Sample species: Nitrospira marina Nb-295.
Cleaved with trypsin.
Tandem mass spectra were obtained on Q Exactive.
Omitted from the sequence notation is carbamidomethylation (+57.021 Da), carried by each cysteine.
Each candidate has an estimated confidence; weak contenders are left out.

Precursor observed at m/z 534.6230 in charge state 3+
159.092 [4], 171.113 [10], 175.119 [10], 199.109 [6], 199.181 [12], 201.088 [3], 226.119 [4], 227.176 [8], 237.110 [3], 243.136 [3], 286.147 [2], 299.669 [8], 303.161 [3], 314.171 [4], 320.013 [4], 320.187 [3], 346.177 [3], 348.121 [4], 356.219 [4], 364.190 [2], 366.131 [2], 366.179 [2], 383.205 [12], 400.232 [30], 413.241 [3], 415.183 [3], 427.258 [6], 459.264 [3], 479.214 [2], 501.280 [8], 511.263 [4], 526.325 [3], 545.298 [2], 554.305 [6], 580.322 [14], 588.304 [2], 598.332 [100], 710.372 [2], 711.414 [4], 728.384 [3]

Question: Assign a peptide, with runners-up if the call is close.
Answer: LLDAVDTYIPTPQR
Probability correct: 99%

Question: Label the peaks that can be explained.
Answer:
mz,ion
598.332,y5
400.232,y3
580.322,y5-H2O
383.205,y3-NH3
199.181,a2
171.113,internal-AV
175.119,y1
501.280,y4
299.669,y5++
227.176,b2
199.109,internal-PT
711.414,y6
226.119,internal-PQ
728.384,b7
413.241,b4
710.372,b7-H2O
479.214,internal-VDTY

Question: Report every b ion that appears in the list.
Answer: b2, b4 and b7.

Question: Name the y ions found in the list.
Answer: y1, y3, y4, y5 and y6.